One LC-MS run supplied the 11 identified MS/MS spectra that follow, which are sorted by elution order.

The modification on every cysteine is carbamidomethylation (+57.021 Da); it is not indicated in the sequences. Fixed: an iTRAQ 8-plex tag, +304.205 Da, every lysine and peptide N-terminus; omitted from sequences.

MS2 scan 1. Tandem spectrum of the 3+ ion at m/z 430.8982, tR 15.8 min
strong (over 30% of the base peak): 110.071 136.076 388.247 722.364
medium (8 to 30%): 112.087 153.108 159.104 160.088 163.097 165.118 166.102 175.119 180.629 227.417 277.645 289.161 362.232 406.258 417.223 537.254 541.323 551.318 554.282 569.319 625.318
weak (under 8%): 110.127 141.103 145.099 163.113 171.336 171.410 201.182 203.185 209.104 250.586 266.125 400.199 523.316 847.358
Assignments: 175.119 is y1; 289.161 is y2; 417.223 is y3; 554.282 is y4; 277.645 is y4^2; 625.318 is y5; 722.364 is y6; 406.258 is b1; 569.319 is b2; 400.199 is y3-NH3; 537.254 is y4-NH3; 551.318 is b2-H2O; 541.323 is a2; 209.104 is internal-AH; 266.125 is internal-HQ; 110.071 is immonium H; 112.087 is immonium R-NH3; 136.076 is immonium Y
Likeliest peptide: TYPAHQNR
Certainty: confident, 99%
Competing matches: nothing close
Theoretical neutral mass: 1289.6783 Da
Share of listed intensity explained: 60%
Bonds covered: 7 of 7
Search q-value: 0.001

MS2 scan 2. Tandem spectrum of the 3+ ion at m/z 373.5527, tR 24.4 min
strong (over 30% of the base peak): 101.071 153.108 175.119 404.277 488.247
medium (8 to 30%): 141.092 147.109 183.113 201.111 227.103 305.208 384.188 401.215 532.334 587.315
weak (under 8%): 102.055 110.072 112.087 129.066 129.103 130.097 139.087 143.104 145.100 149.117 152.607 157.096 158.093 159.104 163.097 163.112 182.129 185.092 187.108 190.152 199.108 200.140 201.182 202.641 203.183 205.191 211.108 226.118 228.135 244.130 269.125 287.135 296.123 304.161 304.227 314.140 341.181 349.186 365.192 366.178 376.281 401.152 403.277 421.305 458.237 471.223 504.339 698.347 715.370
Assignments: 175.119 is y1; 304.161 is y2; 401.215 is y3; 201.111 is y3^2; 488.247 is y4; 587.315 is y5; 715.370 is y6; 404.277 is b1; 532.334 is b2; 158.093 is y1-NH3; 287.135 is y2-NH3; 384.188 is y3-NH3; 471.223 is y4-NH3; 698.347 is y6-NH3; 349.186 is y6-H2O^2; 157.096 is internal-SP-CO; 185.092 is internal-SP; 187.108 is internal-VS; 199.108 is internal-PE-CO; 200.140 is internal-QV-CO; 227.103 is internal-PE; 228.135 is internal-QV; 101.071 is immonium Q; 102.055 is immonium E; 112.087 is immonium R-NH3
Likeliest peptide: VQVSPER
Certainty: confident, 99%
Competing matches: nothing close
Theoretical neutral mass: 1117.6398 Da
Share of listed intensity explained: 55%
Bonds covered: 6 of 6
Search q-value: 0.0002

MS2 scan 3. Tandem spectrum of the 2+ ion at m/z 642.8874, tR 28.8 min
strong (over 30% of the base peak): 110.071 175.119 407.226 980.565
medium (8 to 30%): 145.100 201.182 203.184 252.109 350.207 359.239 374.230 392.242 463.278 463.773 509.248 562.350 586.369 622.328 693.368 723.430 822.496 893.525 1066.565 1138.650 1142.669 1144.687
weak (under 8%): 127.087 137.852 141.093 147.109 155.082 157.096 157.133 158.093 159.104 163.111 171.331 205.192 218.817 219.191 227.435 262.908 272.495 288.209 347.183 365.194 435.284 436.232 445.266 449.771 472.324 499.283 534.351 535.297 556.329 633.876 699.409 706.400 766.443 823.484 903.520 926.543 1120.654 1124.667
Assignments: 175.119 is y1; 359.239 is y3; 472.324 is y4; 586.369 is y5; 723.430 is y6; 822.496 is y7; 893.525 is y8; 392.242 is b1; 463.278 is b2; 562.350 is b3; 699.409 is b4; 350.207 is b4^2; 407.226 is b5^2; 926.543 is b6; 463.773 is b6^2; 499.283 is b7^2; 158.093 is y1-NH3; 706.400 is y6-NH3; 445.266 is b2-H2O; 980.565 is b7-NH3; 435.284 is a2; 534.351 is a3; 633.876 is parent-H2O^2; 252.109 is internal-HN; 365.194 is internal-HNL; 436.232 is internal-HNLA; 110.071 is immonium H
Likeliest peptide: SAVHNLALR
Certainty: confident, 99%
Competing matches: nothing close
Theoretical neutral mass: 1283.7617 Da
Share of listed intensity explained: 62%
Bonds covered: 8 of 8
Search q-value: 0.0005

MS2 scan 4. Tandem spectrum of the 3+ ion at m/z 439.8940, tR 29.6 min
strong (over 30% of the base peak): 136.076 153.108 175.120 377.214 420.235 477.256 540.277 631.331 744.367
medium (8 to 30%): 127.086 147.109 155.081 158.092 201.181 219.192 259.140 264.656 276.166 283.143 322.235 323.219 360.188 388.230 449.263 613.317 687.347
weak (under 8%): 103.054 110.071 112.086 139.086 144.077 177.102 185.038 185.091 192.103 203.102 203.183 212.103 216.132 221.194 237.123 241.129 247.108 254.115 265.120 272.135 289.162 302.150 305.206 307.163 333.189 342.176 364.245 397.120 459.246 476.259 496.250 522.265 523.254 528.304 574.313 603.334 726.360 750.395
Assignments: 175.120 is y1; 276.166 is y2; 377.214 is y3; 540.277 is y4; 687.347 is y5; 744.367 is y6; 420.235 is b1; 477.256 is b2; 574.313 is b3; 631.331 is b4; 158.092 is y1-NH3; 259.140 is y2-NH3; 360.188 is y3-NH3; 522.265 is y4-H2O; 523.254 is y4-NH3; 726.360 is y6-H2O; 459.246 is b2-H2O; 613.317 is b4-H2O; 449.263 is a2; 127.086 is internal-GP-CO; 155.081 is internal-GP; 185.091 is internal-TT-H2O; 203.102 is internal-TT; 212.103 is internal-GPG; 237.123 is internal-YT-CO; 247.108 is internal-YT-H2O; 265.120 is internal-YT; 302.150 is internal-PGF; 112.086 is immonium R-NH3; 136.076 is immonium Y
Likeliest peptide: DGPGFYTTR
Certainty: confident, 99%
Competing matches: nothing close
Theoretical neutral mass: 1316.6668 Da
Share of listed intensity explained: 71%
Bonds covered: 8 of 8
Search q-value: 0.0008

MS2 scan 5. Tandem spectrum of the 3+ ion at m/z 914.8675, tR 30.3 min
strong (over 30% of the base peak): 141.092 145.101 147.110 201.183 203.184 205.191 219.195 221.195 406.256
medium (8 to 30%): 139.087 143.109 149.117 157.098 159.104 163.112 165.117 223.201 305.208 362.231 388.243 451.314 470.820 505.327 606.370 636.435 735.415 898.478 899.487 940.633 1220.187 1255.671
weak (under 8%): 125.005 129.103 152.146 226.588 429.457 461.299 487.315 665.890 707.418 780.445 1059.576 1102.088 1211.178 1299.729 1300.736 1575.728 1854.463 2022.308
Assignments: 451.314 is y1; 940.633 is y3; 470.820 is y3^2; 1299.729 is y6; 406.256 is b1; 505.327 is b2; 606.370 is b3; 735.415 is b4; 898.478 is b5; 665.890 is b6^2; 487.315 is b2-H2O; 707.418 is a4; 305.208 is cleaved tag; 899.487 is b5 M+1; 1300.736 is y6 M+1
Likeliest peptide: TVTEYKIDEDGKK
Certainty: confident, 99%
Competing matches: nothing close
Theoretical neutral mass: 2741.5886 Da
Share of listed intensity explained: 24%
Bonds covered: 9 of 12
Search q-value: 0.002

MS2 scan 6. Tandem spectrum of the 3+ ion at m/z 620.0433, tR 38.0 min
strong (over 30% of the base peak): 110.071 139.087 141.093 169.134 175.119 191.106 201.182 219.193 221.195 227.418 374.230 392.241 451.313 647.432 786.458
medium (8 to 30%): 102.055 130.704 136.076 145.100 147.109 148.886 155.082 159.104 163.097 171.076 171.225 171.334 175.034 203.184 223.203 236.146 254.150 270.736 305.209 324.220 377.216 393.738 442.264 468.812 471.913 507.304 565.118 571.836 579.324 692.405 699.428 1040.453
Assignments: 451.313 is y1; 647.432 is y3; 324.220 is y3^2; 392.241 is b1; 699.428 is b4; 786.458 is b5; 571.836 is y9-NH3^2; 305.209 is cleaved tag
Likeliest peptide: SPPLSPVGATPVK
Certainty: probable, 90%
Competing matches: nothing close
Theoretical neutral mass: 1857.1185 Da
Share of listed intensity explained: 23%
Bonds covered: 5 of 12
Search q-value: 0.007

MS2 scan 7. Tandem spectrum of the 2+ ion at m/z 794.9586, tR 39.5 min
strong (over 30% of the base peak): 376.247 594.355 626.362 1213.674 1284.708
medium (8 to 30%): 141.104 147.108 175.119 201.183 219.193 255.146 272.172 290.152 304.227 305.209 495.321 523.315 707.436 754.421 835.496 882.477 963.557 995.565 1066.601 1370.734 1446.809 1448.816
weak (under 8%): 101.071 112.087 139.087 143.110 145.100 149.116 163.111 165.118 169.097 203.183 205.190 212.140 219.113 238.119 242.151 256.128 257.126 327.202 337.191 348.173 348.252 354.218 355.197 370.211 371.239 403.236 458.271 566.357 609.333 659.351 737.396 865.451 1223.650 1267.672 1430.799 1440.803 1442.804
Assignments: 175.119 is y1; 272.172 is y2; 371.239 is y3; 458.271 is y4; 626.362 is y6; 754.421 is y7; 882.477 is y8; 995.565 is y9; 1066.601 is y10; 1213.674 is y11; 376.247 is b1; 523.315 is b2; 594.355 is b3; 707.436 is b4; 835.496 is b5; 963.557 is b6; 255.146 is y2-NH3; 354.218 is y3-NH3; 609.333 is y6-NH3; 737.396 is y7-NH3; 865.451 is y8-NH3; 348.252 is a1; 495.321 is a2; 566.357 is a3; 141.104 is internal-PA-CO; 169.097 is internal-PA; 219.113 is internal-FA; 238.119 is internal-PAS-H2O; 242.151 is internal-LQ; 256.128 is internal-PAS; 257.126 is internal-QQ; 355.197 is internal-PASV; 370.211 is internal-LQQ; 101.071 is immonium Q; 112.087 is immonium R-NH3
Likeliest peptide: AFALQQPASVPR
Certainty: confident, 99%
Competing matches: nothing close
Theoretical neutral mass: 1587.9040 Da
Share of listed intensity explained: 61%
Bonds covered: 10 of 11
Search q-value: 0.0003

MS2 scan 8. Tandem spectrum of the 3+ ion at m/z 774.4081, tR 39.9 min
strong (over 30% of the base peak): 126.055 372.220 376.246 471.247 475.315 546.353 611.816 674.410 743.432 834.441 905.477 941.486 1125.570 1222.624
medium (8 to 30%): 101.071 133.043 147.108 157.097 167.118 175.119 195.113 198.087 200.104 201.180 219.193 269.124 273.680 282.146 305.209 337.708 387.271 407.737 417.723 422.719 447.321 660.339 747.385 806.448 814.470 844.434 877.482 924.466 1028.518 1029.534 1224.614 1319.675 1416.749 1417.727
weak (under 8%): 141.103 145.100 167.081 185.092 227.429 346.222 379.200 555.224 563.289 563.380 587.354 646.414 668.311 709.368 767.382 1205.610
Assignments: 175.119 is y1; 387.271 is y3; 587.354 is y5; 747.385 is y6; 844.434 is y7; 422.719 is y7^2; 941.486 is y8; 471.247 is y8^2; 1028.518 is y9; 1125.570 is y10; 563.289 is y10^2; 1222.624 is y11; 611.816 is y11^2; 1319.675 is y12; 660.339 is y12^2; 376.246 is b1; 475.315 is b2; 546.353 is b3; 674.410 is b4; 834.441 is b5; 905.477 is b6; 924.466 is y8-NH3; 1205.610 is y11-NH3; 447.321 is a2; 646.414 is a4; 806.448 is a5; 877.482 is a6; 157.097 is internal-PS-CO; 167.081 is internal-PS-H2O; 167.118 is internal-PP-CO; 185.092 is internal-PS; 195.113 is internal-PP; 200.104 is internal-AQ; 282.146 is internal-PPS; 379.200 is internal-PPPS; 555.224 is internal-PPCAE; 101.071 is immonium Q; 133.043 is immonium C(cam)
Likeliest peptide: AVAQCAPPPPSPPCAELVR
Certainty: confident, 99%
Competing matches: nothing close
Theoretical neutral mass: 2320.1975 Da
Share of listed intensity explained: 73%
Bonds covered: 16 of 18
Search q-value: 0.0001

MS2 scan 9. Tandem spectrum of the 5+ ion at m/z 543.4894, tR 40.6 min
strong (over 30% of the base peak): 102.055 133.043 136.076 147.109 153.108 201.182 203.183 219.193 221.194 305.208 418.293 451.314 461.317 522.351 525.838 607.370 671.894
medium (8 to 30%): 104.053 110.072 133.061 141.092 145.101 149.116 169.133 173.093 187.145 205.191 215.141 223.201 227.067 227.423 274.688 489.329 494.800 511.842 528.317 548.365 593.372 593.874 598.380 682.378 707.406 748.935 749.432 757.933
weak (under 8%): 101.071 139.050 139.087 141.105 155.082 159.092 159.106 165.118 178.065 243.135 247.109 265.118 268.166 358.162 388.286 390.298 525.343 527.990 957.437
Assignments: 451.314 is y1; 522.351 is y2; 682.378 is y3; 957.437 is y5; 418.293 is b1; 489.329 is b2; 461.317 is b3^2; 525.838 is b4^2; 607.370 is b5^2; 671.894 is b6^2; 707.406 is b7^2; 757.933 is b8^2; 390.298 is a1; 173.093 is internal-AT; 102.055 is immonium E; 133.043 is immonium C(cam); 136.076 is immonium Y; 305.208 is cleaved tag
Likeliest peptide: LAKEYEATLEDCCAK
Certainty: confident, 99%
Competing matches: nothing close
Theoretical neutral mass: 2712.4231 Da
Share of listed intensity explained: 53%
Bonds covered: 12 of 14
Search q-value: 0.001

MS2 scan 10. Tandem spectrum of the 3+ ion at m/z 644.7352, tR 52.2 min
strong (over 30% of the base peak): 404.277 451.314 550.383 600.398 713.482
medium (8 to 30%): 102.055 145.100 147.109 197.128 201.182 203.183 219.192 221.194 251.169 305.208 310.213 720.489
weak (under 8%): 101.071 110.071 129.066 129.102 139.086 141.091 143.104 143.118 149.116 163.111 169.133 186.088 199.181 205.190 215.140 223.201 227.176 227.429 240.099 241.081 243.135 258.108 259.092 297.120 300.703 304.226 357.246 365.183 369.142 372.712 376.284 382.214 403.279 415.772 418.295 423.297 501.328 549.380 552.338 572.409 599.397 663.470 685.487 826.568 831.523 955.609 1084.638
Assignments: 451.314 is y1; 550.383 is y2; 663.470 is y3; 720.489 is y4; 404.277 is b1; 501.328 is b2; 600.398 is b3; 713.482 is b4; 826.568 is b5; 955.609 is b6; 1084.638 is b7; 831.523 is y5-NH3; 376.284 is a1; 572.409 is a3; 685.487 is a4; 169.133 is internal-PV-CO; 186.088 is internal-QG; 197.128 is internal-PV; 199.181 is internal-LL-CO; 215.140 is internal-LE-CO; 227.176 is internal-LL; 240.099 is internal-EQ-H2O; 241.081 is internal-EE-H2O; 243.135 is internal-LE; 258.108 is internal-EQ; 259.092 is internal-EE; 310.213 is internal-PVL; 423.297 is internal-PVLL; 552.338 is internal-PVLLE; 101.071 is immonium Q; 102.055 is immonium E; 305.208 is cleaved tag
Likeliest peptide: VPVLLEEQGIVK
Certainty: confident, 99%
Competing matches: nothing close
Theoretical neutral mass: 1931.1917 Da
Share of listed intensity explained: 72%
Bonds covered: 11 of 11
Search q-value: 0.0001

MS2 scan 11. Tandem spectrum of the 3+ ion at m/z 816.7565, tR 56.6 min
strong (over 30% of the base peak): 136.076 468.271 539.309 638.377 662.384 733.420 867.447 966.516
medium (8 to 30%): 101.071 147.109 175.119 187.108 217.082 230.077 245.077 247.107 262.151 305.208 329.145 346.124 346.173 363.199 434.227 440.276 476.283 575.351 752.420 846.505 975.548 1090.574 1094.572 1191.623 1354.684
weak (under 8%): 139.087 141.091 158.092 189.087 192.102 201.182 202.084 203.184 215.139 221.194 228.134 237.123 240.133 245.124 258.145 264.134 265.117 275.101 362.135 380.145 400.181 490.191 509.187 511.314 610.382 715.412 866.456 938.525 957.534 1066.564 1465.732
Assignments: 175.119 is y1; 262.151 is y2; 363.199 is y3; 476.283 is y4; 575.351 is y5; 662.384 is y6; 733.420 is y7; 846.505 is y8; 975.548 is y9; 1090.574 is y10; 1191.623 is y11; 1354.684 is y12; 468.271 is b1; 539.309 is b2; 638.377 is b3; 752.420 is b4; 867.447 is b5; 966.516 is b6; 1094.572 is b7; 158.092 is y1-NH3; 245.124 is y2-NH3; 346.173 is y3-NH3; 715.412 is y7-H2O; 957.534 is y9-H2O; 440.276 is a1; 511.314 is a2; 610.382 is a3; 938.525 is a6; 187.108 is internal-SV; 189.087 is internal-TS; 202.084 is internal-ND-CO; 215.139 is internal-LT; 217.082 is internal-TD; 228.134 is internal-VQ; 230.077 is internal-ND; 237.123 is internal-YT-CO; 240.133 is internal-ASV-H2O; 245.077 is internal-DE; 247.107 is internal-YT-H2O; 258.145 is internal-ASV; 265.117 is internal-YT; 329.145 is internal-VND; 346.124 is internal-TDE; 362.135 is internal-YTD-H2O; 380.145 is internal-YTD; 400.181 is internal-AVND; 509.187 is internal-YTDE; 101.071 is immonium Q; 136.076 is immonium Y
Likeliest peptide: YAVNDVQYTDEIASVLTSR
Certainty: confident, 99%
Competing matches: nothing close
Theoretical neutral mass: 2447.2487 Da
Share of listed intensity explained: 92%
Bonds covered: 18 of 18
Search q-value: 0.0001

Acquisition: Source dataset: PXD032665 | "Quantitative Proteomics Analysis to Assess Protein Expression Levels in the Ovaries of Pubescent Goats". Sample source (organism): Capra hircus. Experimental condition: strain: Anhui white goat; material: ovary; itraq mix: prepubertal and pubertal ovaries. The proteins were cleaved with trypsin. For these measurements the instrument was Q Exactive HF.